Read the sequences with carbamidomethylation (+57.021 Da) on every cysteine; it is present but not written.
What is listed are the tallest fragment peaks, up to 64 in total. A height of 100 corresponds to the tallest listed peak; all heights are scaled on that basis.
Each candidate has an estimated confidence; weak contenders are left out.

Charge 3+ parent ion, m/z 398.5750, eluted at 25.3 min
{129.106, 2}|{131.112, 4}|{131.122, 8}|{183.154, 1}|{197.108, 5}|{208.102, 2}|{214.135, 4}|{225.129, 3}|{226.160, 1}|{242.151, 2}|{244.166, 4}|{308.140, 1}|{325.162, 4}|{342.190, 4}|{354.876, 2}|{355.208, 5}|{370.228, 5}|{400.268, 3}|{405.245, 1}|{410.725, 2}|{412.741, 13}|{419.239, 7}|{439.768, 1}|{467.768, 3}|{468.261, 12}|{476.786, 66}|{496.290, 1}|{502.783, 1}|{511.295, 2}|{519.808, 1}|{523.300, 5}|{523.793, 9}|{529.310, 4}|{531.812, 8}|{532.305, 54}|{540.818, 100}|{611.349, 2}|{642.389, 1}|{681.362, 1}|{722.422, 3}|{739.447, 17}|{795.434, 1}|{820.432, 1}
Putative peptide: LQGRPIERPK (secure, 98%)
Mods: none
Molecular formula: C52H92N18O14
Monoisotopic mass: 1192.7040 Da
Precursor error: -0.7 ppm
Observed mass: 1192.703 Da
Stretches of unproven order: G3-R4, P9-K10
Explained peaks:
b2	242.15
y2	244.17
internal QGR	342.19
y6++	370.23
y3	400.27
y7-NH3++	439.77
y8++	476.79
internal RPIE	496.29
y4-H2O	511.30
y4	529.31
y9-H2O++	531.81
y9-NH3++	532.31
y9++	540.82
y5	642.39
y6-NH3	722.42
y6	739.45

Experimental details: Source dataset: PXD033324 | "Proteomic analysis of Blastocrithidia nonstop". Proteomic analysis of the trypanosomatid Blastocrithidia nonstop (strain p57), which uses an unusual genetic code, was carried out to confirm that in-frame stop codons are translated. there are no comparison groups. Sample conditions: organism: Blastocrithidia nonstop; strain: p57; material: cells; extract: tryptic peptides (FASP). The peptides result from digestion with trypsin. Peptides were fragmented with HCD and the spectra were recorded on LTQ Orbitrap Elite.